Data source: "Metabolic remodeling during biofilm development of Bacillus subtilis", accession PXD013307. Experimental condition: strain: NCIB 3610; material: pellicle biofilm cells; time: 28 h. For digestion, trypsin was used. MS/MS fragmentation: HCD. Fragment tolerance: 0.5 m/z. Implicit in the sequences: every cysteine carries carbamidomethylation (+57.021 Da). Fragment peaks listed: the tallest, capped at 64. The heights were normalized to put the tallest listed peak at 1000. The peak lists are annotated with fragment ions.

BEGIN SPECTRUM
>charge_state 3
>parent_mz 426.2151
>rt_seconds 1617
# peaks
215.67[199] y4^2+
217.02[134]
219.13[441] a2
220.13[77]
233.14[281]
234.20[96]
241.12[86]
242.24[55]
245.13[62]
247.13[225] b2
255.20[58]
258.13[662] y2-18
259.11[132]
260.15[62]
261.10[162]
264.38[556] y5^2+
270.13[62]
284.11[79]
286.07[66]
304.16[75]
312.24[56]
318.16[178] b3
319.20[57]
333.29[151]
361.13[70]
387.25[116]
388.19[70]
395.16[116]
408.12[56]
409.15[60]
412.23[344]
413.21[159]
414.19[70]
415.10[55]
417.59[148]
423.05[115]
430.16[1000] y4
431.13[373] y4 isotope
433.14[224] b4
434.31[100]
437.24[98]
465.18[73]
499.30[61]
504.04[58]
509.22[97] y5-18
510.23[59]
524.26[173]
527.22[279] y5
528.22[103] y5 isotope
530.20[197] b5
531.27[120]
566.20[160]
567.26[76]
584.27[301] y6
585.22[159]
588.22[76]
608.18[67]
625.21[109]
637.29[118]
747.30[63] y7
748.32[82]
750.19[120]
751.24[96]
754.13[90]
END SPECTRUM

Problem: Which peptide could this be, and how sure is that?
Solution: {"FVADPYGPPGTR": "99%"}

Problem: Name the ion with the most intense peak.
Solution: m/z 430.16 corresponds to y4, i.e. the last 4 residues (PGTR), charge 1+.

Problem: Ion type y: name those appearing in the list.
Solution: y4, y5, y6 and y7.

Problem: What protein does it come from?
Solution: Dimodular nonribosomal peptide synthase (dhbF, P45745), residues 821 to 832.

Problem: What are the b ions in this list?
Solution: b2, b3, b4 and b5.